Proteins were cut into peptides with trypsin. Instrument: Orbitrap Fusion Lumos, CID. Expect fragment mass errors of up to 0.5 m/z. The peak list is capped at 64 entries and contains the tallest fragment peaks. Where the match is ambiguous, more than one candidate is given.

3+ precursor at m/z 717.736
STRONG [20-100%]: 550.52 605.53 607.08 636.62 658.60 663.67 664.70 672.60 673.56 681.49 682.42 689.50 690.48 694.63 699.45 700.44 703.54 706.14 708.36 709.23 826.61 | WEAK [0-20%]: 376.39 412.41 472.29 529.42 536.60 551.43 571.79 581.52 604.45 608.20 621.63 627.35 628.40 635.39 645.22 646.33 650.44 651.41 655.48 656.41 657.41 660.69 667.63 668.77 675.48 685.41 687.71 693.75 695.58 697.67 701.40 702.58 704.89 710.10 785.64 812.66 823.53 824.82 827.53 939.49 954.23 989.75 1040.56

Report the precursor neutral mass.
2150.186 Da, calculated as (m/z − 1.00728) × 3.

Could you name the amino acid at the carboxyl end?
R = arginine.

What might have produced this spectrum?
[+229.1629]-LTHLEFELLHC[+57.0215]LLQR (firm, 99%)

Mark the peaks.
| m/z | ion |
|---|---|
| 412.41 | b5^2 |
| 529.42 | y4 |
| 550.52 | b7^2 |
| 581.52 | b3 |
| 607.08 | b8^2 |
| 663.67 | b9^2 |
| 689.50 | y5 |
| 694.63 | b4 |
| 823.53 | b5 |
| 826.61 | y6 |
| 827.53 | y6+i |

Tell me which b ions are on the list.
b3, b4, b5, b7, b8 and b9.

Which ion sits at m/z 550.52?
The ion at m/z 550.52 is b7^2, corresponding to the first 7 residues (LTHLEFE), charge 2+.

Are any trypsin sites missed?
Zero.

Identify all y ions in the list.
y4, y5 and y6.